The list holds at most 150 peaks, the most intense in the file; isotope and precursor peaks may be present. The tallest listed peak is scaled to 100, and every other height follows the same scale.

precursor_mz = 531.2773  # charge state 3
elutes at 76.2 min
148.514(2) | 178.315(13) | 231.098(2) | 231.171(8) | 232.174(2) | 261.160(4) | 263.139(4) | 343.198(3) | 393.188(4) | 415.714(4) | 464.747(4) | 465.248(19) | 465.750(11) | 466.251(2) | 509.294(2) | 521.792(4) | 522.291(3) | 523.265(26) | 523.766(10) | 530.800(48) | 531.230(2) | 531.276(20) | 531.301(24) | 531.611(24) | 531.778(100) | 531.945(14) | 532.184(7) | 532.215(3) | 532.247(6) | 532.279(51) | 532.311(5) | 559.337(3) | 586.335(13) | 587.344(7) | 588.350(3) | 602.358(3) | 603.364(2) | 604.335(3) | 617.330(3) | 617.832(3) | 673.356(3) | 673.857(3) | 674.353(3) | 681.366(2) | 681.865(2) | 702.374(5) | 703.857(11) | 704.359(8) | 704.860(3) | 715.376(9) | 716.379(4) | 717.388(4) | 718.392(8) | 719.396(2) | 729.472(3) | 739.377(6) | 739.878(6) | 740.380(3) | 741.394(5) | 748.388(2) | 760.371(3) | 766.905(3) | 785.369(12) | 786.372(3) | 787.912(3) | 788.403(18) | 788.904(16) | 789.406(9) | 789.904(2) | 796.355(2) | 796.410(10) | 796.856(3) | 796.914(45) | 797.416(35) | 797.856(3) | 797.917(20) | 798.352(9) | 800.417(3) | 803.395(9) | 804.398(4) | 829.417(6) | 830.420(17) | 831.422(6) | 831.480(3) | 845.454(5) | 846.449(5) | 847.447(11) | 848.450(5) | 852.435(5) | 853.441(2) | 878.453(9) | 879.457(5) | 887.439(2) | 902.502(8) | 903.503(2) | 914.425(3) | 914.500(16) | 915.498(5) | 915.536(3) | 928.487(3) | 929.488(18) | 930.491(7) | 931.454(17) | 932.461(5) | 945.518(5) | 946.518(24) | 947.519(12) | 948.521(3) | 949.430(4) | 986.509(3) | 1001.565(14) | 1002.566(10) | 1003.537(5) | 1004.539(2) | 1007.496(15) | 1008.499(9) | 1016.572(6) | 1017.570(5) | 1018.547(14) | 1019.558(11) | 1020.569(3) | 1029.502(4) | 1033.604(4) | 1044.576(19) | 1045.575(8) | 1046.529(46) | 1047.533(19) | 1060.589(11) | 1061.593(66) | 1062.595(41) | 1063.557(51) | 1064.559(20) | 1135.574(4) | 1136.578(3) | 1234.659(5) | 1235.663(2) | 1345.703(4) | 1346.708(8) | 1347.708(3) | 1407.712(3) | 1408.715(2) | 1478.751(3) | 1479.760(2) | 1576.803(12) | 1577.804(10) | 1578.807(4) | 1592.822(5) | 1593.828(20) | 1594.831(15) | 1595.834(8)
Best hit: TELPWPHEKVDGAL
Confidence: 90%
Other possibilities: -
Chemical formula: C73H110N18O22
Theoretical neutral mass: 1590.8042 Da
Mass error: +3.7 ppm
Intensity explained: 16%
Protein match: Hemopexin (HPX, P02790)
Position in protein: 394-407
Measured neutral mass: 1590.810 Da
Peak labels: b2 (231.098); precursor+++ (531.276); precursor+++ isotope (531.611); precursor+++ 2nd isotope (531.945); z6 (586.335); z6+H (587.344); z6+H isotope (588.350); y6 (602.358); y6 isotope (603.364); c10++ (617.832); z12++ (673.356); z12++ isotope (673.857); z12++ 2nd isotope (674.353); y12++ (681.366); y12++ isotope (681.865); c12++ (703.857); c12++ isotope (704.359); c12++ 2nd isotope (704.860); z7 (715.376); z7+H (716.379); c13++ (739.377); c13++ isotope (739.878); c13++ 2nd isotope (740.380); c6 (741.394); precursor++ (796.410); z8 (852.435); z8+H (853.441); c7 (878.453); c7 isotope (879.457); c8 (1007.496); c8 isotope (1008.499); z10+H (1136.578); c10 (1234.659); c10 isotope (1235.663); z12 (1345.703); z12+H (1346.708); z12+H isotope (1347.708)

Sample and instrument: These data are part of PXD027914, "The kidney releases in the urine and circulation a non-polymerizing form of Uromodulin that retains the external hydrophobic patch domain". The sample derives from Homo sapiens. Experimental condition: method: Orbitrap Fusion Lumos, chymotrypsin digest, EThcD. The sample was digested using chymotrypsin. The technique used to fragment the peptides was EThcD.